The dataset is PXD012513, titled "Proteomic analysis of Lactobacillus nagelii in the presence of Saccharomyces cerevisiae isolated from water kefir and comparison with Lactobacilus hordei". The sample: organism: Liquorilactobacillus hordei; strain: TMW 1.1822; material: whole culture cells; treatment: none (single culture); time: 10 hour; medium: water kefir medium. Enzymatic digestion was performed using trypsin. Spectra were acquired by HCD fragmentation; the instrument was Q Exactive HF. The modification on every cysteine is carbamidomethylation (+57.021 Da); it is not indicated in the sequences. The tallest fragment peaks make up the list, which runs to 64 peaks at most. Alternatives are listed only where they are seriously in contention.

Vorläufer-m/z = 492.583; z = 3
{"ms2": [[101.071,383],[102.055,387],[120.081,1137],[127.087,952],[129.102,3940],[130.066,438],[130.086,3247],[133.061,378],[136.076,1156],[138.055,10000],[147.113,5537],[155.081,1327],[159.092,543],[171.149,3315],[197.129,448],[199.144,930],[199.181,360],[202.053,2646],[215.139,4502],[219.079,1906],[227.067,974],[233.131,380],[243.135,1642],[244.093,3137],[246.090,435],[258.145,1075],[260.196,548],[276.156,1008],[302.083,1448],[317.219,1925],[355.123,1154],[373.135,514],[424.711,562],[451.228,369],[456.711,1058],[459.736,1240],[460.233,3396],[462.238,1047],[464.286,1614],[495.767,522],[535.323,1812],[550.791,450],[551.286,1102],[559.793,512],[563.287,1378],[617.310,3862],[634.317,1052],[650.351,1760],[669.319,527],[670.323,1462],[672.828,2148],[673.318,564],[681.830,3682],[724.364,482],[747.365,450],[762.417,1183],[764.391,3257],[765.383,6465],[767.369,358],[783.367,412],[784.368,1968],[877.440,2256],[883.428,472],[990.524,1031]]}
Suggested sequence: LEDQIDKATWEK
Match probability: 0.99
Modified residues: none | Formula: C65H102N16O23 | Backbone bonds with an ion: 11 of 11 | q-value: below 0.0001 | Precursor neutral mass: 1474.727 Da
What each peak is: y1 147.113, y2 276.156, y3 462.238, y4 563.287, y5 634.317, y6 762.417, y7 877.440, y8 990.524, y8++ 495.767, y9++ 559.793, y10++ 617.310, y11++ 681.830, b2 243.135, y1-H2O 129.102, y1-NH3 130.086, y2-H2O 258.145, y2-NH3++ 130.066, y9-H2O++ 550.791, y9-NH3++ 551.286, y11-H2O++ 672.828, y11-NH3++ 673.318, a2 215.139, int EDQ-H2O 355.123, int EDQ 373.135, immonium Q 101.071, immonium E 102.055, immonium W 159.092
Probable second peptide in the scan: AM[Oxidation]NDAFGIK (2+), giving b2 219.079, y2 260.196, y3 317.219, y4 464.286, y5 535.323, y6 650.351, y7 764.391